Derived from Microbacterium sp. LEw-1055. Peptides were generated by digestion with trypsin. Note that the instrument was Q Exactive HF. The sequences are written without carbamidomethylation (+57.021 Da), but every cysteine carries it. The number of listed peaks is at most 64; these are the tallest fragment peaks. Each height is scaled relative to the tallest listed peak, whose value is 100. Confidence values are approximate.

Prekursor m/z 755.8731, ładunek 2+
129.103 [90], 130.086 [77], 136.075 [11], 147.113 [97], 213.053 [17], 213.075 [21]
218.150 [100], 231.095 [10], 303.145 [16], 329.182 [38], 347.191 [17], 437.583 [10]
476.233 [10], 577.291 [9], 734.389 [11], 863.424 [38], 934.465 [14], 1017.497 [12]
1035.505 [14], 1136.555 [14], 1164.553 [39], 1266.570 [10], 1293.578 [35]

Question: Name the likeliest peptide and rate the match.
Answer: YRDVTVEATEEAK (confident)

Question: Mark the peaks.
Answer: 129.103 [y1-H2O], 130.086 [y1-NH3], 136.075 [Imm-Y], 147.113 [y1], 218.150 [y2], 303.145 [b2-NH3], 329.182 [y3-H2O], 347.191 [y3], 476.233 [y4], 577.291 [y5], 734.389 [b6], 863.424 [b7], 934.465 [b8], 1017.497 [b9-H2O], 1035.505 [b9], 1136.555 [a10], 1164.553 [b10], 1293.578 [b11]

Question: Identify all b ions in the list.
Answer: b6, b7, b8, b9, b10 and b11.